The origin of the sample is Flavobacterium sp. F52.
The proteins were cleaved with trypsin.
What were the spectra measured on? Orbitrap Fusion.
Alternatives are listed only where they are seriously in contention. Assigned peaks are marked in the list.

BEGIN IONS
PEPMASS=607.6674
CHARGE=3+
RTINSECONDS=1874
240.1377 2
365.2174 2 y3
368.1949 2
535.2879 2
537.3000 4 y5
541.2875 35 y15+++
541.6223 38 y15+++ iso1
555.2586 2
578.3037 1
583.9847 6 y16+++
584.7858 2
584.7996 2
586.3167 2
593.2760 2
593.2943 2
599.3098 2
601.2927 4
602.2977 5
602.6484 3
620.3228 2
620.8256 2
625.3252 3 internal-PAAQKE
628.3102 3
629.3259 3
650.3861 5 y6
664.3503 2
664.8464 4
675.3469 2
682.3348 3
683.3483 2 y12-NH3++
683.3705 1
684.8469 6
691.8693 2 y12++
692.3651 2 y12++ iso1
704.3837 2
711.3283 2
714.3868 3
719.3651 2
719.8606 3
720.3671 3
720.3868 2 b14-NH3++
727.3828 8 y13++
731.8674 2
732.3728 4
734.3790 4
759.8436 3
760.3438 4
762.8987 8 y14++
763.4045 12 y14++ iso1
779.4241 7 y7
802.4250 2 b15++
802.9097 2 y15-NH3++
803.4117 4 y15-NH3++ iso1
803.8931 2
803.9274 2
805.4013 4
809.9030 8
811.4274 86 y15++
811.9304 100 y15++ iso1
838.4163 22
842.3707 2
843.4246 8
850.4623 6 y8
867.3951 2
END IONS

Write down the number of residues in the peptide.
17 amino acid residues.

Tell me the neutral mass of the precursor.
That works out to 1819.980 Da: (m/z − 1.00728) × 3.

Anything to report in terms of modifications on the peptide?
No reportable modification.

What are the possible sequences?
AKPAAQKEFAELTAFAK
Est. probability: 0.99